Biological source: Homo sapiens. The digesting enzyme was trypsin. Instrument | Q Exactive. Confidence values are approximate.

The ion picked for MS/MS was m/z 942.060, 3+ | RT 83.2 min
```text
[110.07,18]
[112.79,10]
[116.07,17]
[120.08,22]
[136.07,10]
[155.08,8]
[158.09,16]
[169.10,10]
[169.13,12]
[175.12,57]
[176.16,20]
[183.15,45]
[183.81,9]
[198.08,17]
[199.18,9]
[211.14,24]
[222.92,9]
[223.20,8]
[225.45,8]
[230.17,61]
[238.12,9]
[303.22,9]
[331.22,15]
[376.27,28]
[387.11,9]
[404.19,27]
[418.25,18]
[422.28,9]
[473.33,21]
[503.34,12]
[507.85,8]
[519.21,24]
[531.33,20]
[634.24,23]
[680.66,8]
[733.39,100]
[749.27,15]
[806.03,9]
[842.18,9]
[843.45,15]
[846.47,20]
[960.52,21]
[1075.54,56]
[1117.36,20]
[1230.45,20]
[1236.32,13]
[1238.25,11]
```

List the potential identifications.
[TMT6plex]-TSLSDLNDPIILS[Phospho]S[Phospho]DDDDDNDR
Chance of being right: 99%

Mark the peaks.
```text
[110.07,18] unknown
[112.79,10] unknown
[116.07,17] unknown
[120.08,22] unknown
[136.07,10] unknown
[155.08,8] unknown
[158.09,16] y(1)-17
[169.10,10] unknown
[169.13,12] unknown
[175.12,57] y(1)
[176.16,20] unknown
[183.15,45] int. PI-28
[183.81,9] unknown
[198.08,17] unknown
[199.18,9] unknown
[211.14,24] int. PI
[222.92,9] unknown
[223.20,8] unknown
[225.45,8] unknown
[230.17,61] whole tag
[238.12,9] unknown
[303.22,9] a(1)
[331.22,15] b(1)
[376.27,28] unknown
[387.11,9] unknown
[404.19,27] y(3)
[418.25,18] b(2)
[422.28,9] unknown
[473.33,21] unknown
[503.34,12] a(3)
[507.85,8] unknown
[519.21,24] y(4)
[531.33,20] b(3)
[634.24,23] y(5)
[680.66,8] unknown
[733.39,100] b(5)
[749.27,15] y(6)
[806.03,9] unknown
[842.18,9] unknown
[843.45,15] unknown
[846.47,20] b(6)
[960.52,21] b(7)
[1075.54,56] b(8)
[1117.36,20] unknown
[1230.45,20] unknown
[1236.32,13] unknown
[1238.25,11] unknown
```